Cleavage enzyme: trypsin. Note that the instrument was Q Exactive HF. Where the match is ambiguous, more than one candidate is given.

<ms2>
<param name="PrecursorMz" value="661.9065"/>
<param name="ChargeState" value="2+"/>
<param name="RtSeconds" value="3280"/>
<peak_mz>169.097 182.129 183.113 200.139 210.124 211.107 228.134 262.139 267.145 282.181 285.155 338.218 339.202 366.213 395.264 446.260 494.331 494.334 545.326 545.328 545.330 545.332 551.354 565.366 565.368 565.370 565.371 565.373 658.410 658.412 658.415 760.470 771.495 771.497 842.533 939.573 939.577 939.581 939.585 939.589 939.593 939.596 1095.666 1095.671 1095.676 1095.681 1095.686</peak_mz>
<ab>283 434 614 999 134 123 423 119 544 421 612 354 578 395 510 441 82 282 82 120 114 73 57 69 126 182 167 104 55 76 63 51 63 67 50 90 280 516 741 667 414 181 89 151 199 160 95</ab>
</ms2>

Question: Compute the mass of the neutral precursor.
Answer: 1321.798 Da = 2 × (m/z − 1.00728).

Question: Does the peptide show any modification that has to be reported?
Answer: Yes. To report: deamidation on N12.

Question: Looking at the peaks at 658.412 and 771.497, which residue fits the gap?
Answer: A gap of 113.085 fits leucine or isoleucine (L/I), residue mass 113.084.

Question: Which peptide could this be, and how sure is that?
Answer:
1) QVGVPALLVALN[+0.9840]K, firm

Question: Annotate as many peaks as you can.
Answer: 200.14 -> a2, 939.59 -> y9, 285.16 -> b3, 267.15 -> b3-18, 395.26 -> PALL internal, 446.26 -> y4, 228.13 -> b2, 282.18 -> PAL internal, 366.21 -> b4-18, 169.10 -> PA internal, 494.33 -> PALLV internal, 1095.68 -> y11, 565.37 -> PALLVA internal, 210.12 -> b2-18, 211.11 -> b2-17, 262.14 -> y2, 545.33 -> y5, 658.41 -> y6, 771.50 -> y7, 760.47 -> b8-18, 842.53 -> y8